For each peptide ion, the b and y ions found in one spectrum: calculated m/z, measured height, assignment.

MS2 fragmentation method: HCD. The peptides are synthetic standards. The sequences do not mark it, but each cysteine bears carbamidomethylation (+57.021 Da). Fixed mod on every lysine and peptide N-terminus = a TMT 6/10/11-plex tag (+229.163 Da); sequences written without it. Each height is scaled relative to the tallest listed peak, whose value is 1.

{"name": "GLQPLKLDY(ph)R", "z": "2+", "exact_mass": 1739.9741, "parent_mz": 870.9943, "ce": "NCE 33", "ms2": [[418.149, 1.00, "y2"], [528.334, 0.39, "b3"], [1323.840, 0.36, "b8"], [400.276, 0.19, "b2"], [1213.654, 0.19, "y7"], [662.424, 0.09, "b8++"], [287.192, 0.07, "b1"], [175.119, 0.06, "y1"], [533.176, 0.06, "y3"], [646.260, 0.06, "y4"], [607.331, 0.04, "y7++"], [738.471, 0.04, "b5"], [783.938, 0.04, "b9++"], [1095.729, 0.04, "b6"], [1003.518, 0.03, "y5"], [1566.870, 0.03, "b9"], [548.368, 0.02, "b6++"], [604.910, 0.02, "b7++"], [727.902, 0.02, "y9++"], [1208.813, 0.02, "b7"], [1454.797, 0.02, "y9"]]}

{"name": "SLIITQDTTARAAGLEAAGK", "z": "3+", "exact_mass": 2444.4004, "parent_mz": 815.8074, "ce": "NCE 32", "ms2": [[723.417, 1.00, "y13++"], [952.026, 0.45, "y17++"], [895.484, 0.36, "y16++"], [543.370, 0.32, "b3"], [1000.588, 0.27, "b7"], [430.286, 0.23, "b2"], [575.371, 0.23, "y4"], [656.454, 0.23, "b4"], [317.202, 0.18, "b1"], [376.276, 0.18, "y1"], [433.297, 0.18, "y2"], [936.025, 0.18, "b16++"], [1008.568, 0.18, "y18++"], [1065.110, 0.18, "y19++"], [504.334, 0.14, "y3"], [715.414, 0.14, "b11++"], [844.960, 0.14, "y15++"], [874.520, 0.14, "y7"], [704.414, 0.09, "y5"], [780.931, 0.09, "y14++"], [786.451, 0.09, "b13++"], [945.557, 0.09, "y8"], [1007.063, 0.09, "b18++"], [1016.594, 0.09, "y9"], [622.370, 0.05, "y11++"], [750.933, 0.05, "b12++"], [871.504, 0.05, "b15++"]]}

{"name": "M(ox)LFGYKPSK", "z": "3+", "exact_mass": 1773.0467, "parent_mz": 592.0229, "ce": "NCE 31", "ms2": [[560.361, 1.00, "y3"], [699.431, 0.63, "y8++"], [607.854, 0.61, "b6++"], [642.889, 0.48, "y7++"], [569.355, 0.34, "y6++"], [459.313, 0.19, "y4++"], [377.206, 0.18, "b1"], [540.845, 0.16, "y5++"], [376.276, 0.11, "y1"], [490.290, 0.09, "b2"], [637.358, 0.07, "b3"], [694.380, 0.05, "b4"], [1398.786, 0.05, "b8"], [857.443, 0.03, "b5"], [280.684, 0.02, "y3++"], [917.618, 0.02, "y4"], [1137.703, 0.02, "y6"]]}

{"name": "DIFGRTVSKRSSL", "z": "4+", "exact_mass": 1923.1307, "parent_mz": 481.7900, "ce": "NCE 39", "ms2": [[345.197, 1.00, "b1"], [458.281, 0.81, "b2"], [489.626, 0.50, "y11+++"], [527.321, 0.45, "y12+++"], [553.840, 0.31, "y8++"], [488.298, 0.26, "b9+++"], [409.740, 0.20, "b5++"], [503.316, 0.19, "y7++"], [553.314, 0.18, "b8++"], [132.102, 0.16, "y1"], [219.134, 0.11, "y2"], [605.350, 0.11, "b3"], [662.371, 0.08, "b4"], [509.798, 0.04, "b7++"], [440.603, 0.03, "y10+++"], [462.267, 0.03, "y4"], [540.331, 0.03, "b10+++"], [569.342, 0.03, "b11+++"], [733.936, 0.01, "y11++"]]}

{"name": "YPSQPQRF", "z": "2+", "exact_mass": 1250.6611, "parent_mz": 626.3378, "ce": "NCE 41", "ms2": [[859.442, 1.00, "y7"], [393.234, 0.87, "b1"], [705.377, 0.64, "b4"], [577.318, 0.31, "b3"], [547.299, 0.30, "y4"], [762.389, 0.20, "y6"], [675.357, 0.12, "y5"], [930.488, 0.10, "b6"], [322.187, 0.06, "y2"]]}

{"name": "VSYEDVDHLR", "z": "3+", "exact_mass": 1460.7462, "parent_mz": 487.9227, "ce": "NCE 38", "ms2": [[416.271, 1.00, "b2"], [425.262, 0.93, "y3"], [540.289, 0.61, "y4"], [579.334, 0.55, "b3"], [823.404, 0.51, "b5"], [175.119, 0.44, "y1"], [329.239, 0.36, "b1"], [213.135, 0.30, "y3++"], [288.203, 0.29, "y2"], [708.377, 0.21, "b4"], [754.384, 0.20, "y6"], [639.357, 0.18, "y5"], [270.648, 0.16, "y4++"], [320.182, 0.09, "y5++"], [883.427, 0.05, "y7"], [377.696, 0.04, "y6++"], [1037.499, 0.04, "b7"], [1133.522, 0.01, "y9"]]}

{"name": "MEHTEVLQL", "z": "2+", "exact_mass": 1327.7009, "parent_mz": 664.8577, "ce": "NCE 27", "ms2": [[478.739, 1.00, "b6++"], [599.310, 0.84, "b8++"], [535.281, 0.61, "b7++"], [429.205, 0.43, "b5++"], [1069.555, 0.30, "b7"], [956.471, 0.28, "b6"], [260.160, 0.23, "y2"], [857.402, 0.13, "b5"], [373.245, 0.09, "y3"], [627.312, 0.05, "b3"], [728.360, 0.04, "b4"], [364.684, 0.03, "b4++"], [472.313, 0.02, "y4"], [490.253, 0.02, "b2"]]}

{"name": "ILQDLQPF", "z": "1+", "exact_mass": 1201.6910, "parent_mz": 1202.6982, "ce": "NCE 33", "ms2": [[699.424, 1.00, "b4"], [940.567, 0.75, "b6"], [812.508, 0.46, "b5"], [343.254, 0.30, "b1"], [456.338, 0.25, "b2"], [584.397, 0.19, "b3"], [263.139, 0.05, "y2"], [166.086, 0.02, "y1"]]}

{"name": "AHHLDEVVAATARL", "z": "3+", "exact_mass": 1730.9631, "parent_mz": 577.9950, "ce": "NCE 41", "ms2": [[438.266, 1.00, "b2"], [402.222, 0.63, "b5++"], [288.166, 0.42, "b3++"], [466.743, 0.40, "b6++"], [301.207, 0.26, "b1"], [602.362, 0.25, "y6"], [701.430, 0.20, "y7"], [575.325, 0.19, "b3"], [344.708, 0.11, "b4++"], [531.325, 0.11, "y5"], [688.409, 0.09, "b4"], [1044.568, 0.09, "y10"], [516.277, 0.07, "b7++"], [800.499, 0.06, "y8"], [929.541, 0.06, "y9"], [932.479, 0.04, "b6"], [288.203, 0.03, "y2"], [359.240, 0.03, "y3"], [460.288, 0.03, "y4"], [601.330, 0.03, "b9++"], [803.436, 0.03, "b5"], [1157.652, 0.03, "y11"], [565.811, 0.02, "b8++"]]}

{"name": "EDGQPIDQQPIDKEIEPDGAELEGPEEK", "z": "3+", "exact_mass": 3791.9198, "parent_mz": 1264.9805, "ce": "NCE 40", "ms2": [[659.320, 1.00, "b4"], [474.240, 0.74, "b2"], [376.276, 0.73, "y1"], [788.435, 0.67, "y5"], [984.484, 0.51, "b7"], [731.414, 0.32, "y4"], [505.318, 0.29, "y2"], [531.261, 0.29, "b3"], [359.213, 0.24, "b1"], [917.478, 0.18, "y6"], [1287.663, 0.17, "y10"], [869.457, 0.16, "b6"], [756.373, 0.14, "b5"], [1030.562, 0.14, "y7"], [1112.542, 0.14, "b8"], [1240.601, 0.14, "b9"], [1499.743, 0.13, "y12"], [1159.604, 0.06, "y8"], [1565.765, 0.05, "b12"], [634.361, 0.04, "y3"], [1114.589, 0.04, "y16++"], [962.015, 0.02, "b13++"], [1083.078, 0.02, "b15++"], [1147.599, 0.02, "b16++"], [1230.641, 0.02, "y9"], [1402.690, 0.02, "y11"], [1450.738, 0.02, "b11"], [1628.785, 0.02, "y13"], [1253.639, 0.01, "b18++"], [1277.170, 0.01, "y19++"], [1337.653, 0.01, "b10"], [1741.869, 0.01, "y14"]]}

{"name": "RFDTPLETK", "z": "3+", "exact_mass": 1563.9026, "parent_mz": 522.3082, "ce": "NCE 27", "ms2": [[324.687, 1.00, "b3++"], [375.211, 0.30, "b4++"], [544.801, 0.24, "b7++"], [917.551, 0.23, "y6"], [477.323, 0.21, "y2"], [480.279, 0.18, "b6++"], [606.366, 0.18, "y3"], [816.503, 0.14, "y5"], [376.276, 0.10, "y1"], [408.755, 0.08, "y5++"], [719.450, 0.05, "y4"], [595.324, 0.04, "b8++"], [749.414, 0.03, "b4"], [423.737, 0.02, "b5++"], [648.367, 0.02, "b3"]]}

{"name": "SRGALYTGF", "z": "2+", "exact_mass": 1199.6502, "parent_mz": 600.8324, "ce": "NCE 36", "ms2": [[166.086, 1.00, "y1"], [223.108, 0.92, "y2"], [439.258, 0.88, "b6++"], [518.293, 0.85, "b8++"], [489.782, 0.75, "b7++"], [714.446, 0.69, "b5"], [877.509, 0.69, "b6"], [357.727, 0.46, "b5++"], [1035.578, 0.31, "b8"], [324.155, 0.25, "y3"], [978.557, 0.21, "b7"], [301.185, 0.17, "b4++"], [473.303, 0.10, "b2"], [317.202, 0.08, "b1"]]}

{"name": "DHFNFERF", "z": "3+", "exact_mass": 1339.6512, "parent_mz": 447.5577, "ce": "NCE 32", "ms2": [[482.256, 1.00, "b2"], [712.341, 0.62, "y5"], [345.197, 0.42, "b1"], [598.298, 0.33, "y4"], [241.632, 0.21, "b2++"], [451.230, 0.19, "y3"], [859.410, 0.15, "y6"], [372.187, 0.13, "b4++"], [322.187, 0.09, "y2"], [166.086, 0.06, "y1"], [315.166, 0.04, "b3++"], [629.324, 0.04, "b3"], [743.367, 0.02, "b4"]]}

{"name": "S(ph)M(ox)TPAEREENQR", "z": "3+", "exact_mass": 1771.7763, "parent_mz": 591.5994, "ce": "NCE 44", "ms2": [[564.773, 1.00, "y9++"], [175.119, 0.50, "y1"], [675.306, 0.28, "y5"], [416.207, 0.27, "y6++"], [546.263, 0.25, "y4"], [417.220, 0.23, "y3"], [615.297, 0.15, "y10++"], [303.178, 0.11, "y2"], [397.169, 0.09, "b1"], [516.247, 0.03, "y8++"]]}